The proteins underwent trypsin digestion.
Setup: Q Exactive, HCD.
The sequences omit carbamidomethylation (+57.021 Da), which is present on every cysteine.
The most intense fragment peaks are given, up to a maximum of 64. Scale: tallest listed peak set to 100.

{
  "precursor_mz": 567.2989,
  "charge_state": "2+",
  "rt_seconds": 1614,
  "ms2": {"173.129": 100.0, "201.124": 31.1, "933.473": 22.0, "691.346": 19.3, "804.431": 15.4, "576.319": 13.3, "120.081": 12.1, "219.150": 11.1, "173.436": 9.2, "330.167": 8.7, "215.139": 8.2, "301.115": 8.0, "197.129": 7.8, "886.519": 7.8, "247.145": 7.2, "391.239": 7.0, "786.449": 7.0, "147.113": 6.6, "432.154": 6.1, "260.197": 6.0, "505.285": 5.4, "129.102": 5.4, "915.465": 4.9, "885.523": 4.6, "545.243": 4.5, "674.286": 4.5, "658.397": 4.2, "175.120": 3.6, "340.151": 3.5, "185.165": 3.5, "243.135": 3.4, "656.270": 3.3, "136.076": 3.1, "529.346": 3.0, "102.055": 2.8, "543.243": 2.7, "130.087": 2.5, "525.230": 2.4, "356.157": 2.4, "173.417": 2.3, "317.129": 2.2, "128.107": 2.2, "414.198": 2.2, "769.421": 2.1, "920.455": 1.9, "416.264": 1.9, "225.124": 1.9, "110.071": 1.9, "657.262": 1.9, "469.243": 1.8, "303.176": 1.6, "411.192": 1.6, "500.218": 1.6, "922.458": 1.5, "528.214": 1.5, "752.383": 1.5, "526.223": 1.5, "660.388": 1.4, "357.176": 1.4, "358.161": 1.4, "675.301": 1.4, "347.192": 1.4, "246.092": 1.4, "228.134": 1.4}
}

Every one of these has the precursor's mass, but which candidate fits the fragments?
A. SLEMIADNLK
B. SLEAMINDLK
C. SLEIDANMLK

C, peptide SLEIDANMLK. Matches among the b and y ions: 6 for A, 6 for B and 10 for C.

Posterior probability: 99%
Assigned peaks:
147.113: y1
260.197: y2
391.239: y3
505.285: y4
576.319: y5
691.346: y6
804.431: y7
933.473: y8
201.124: b2
330.167: b3
129.102: y1-18
130.087: y1-17
915.465: y8-18
173.129: a2
215.139: internal-LE-28
225.124: internal-LE-18
243.135: internal-LE
246.092: internal-NM
301.115: internal-DAN
317.129: internal-ANM
340.151: internal-EID-18
358.161: internal-EID
414.198: internal-IDAN
432.154: internal-DANM
102.055: imm E